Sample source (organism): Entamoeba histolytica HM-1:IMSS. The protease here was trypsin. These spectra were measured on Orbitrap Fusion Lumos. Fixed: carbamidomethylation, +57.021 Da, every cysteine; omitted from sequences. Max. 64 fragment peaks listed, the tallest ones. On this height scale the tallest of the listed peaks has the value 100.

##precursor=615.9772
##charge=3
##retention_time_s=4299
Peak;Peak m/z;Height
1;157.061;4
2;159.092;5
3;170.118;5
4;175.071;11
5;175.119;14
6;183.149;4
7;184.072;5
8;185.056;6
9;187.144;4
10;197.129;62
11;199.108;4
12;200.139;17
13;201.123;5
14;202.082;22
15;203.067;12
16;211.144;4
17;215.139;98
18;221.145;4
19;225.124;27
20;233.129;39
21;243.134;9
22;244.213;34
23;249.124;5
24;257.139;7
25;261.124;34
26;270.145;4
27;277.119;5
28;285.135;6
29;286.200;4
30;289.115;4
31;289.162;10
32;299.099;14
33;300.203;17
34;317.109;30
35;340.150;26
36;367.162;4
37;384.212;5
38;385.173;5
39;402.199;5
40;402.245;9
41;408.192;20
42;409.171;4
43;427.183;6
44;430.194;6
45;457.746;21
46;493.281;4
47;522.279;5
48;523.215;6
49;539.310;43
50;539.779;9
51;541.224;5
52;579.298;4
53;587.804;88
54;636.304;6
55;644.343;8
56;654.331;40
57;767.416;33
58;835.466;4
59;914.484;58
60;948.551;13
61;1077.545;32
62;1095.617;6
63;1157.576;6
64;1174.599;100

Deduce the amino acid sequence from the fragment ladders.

The neutral mass of the precursor (m/z 615.9772, 3+) is 1844.910 Da.

Start at 19.018 (water plus a proton) and follow the y series from the C-terminus:
y1 175.119: +156.101 = R
y2 289.162: +114.043 = N
y3 402.245: +113.083 = L/I
y4 539.310: +137.065 = H
y5 654.331: +115.021 = D
y6 767.416: +113.085 = L/I
y7 914.484: +147.068 = F
y8 1077.545: +163.061 = Y
y9 1174.599: +97.054 = P
From the end of the y ladder to the whole peptide (MH+): 671.32 = an open gap

What the steps support is [671.32]PYFLDHLNR; they leave the rest open. L stands for leucine or isoleucine, which have the same mass.

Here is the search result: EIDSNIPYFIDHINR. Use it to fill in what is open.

671.32 Da is EIDSNI, whose residues add up to 671.313.
Its calculated mass is 1844.906 Da, and the precursor gives 1844.910.

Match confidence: 0.99
Peak annotations: y1 +R = 175.12 | y2 +N = 289.16 | y3 +I = 402.25 | y4 +H = 539.31 | y5 +D = 654.33 | y6 +I = 767.42 | y6²⁺ = 384.21 | y7 +F = 914.48 | y7²⁺ = 457.75 | y8 +Y = 1077.55 | y9 +P = 1174.60 | y9²⁺ = 587.80 | y10²⁺ +I = 644.34 | b2 +EI = 243.13 | y4-NH3 = 522.28 | y9-NH3 = 1157.58 | b2-H2O = 225.12 | b3-H2O = 340.15 | b4-H2O = 427.18 | b5-H2O = 541.22 | a2 = 215.14 | int DS-CO = 175.07 | int IP-CO = 183.15 | int SN-H2O = 184.07 | int DS-H2O = 185.06 | int SN = 202.08 | int DS = 203.07 | int IP = 211.14 | int PY-CO = 233.13 | int PY = 261.12 | int DSN-H2O = 299.10 | int DSN = 317.11 | int PYF = 408.19 | int IDSN = 430.19 | int PYFID = 636.30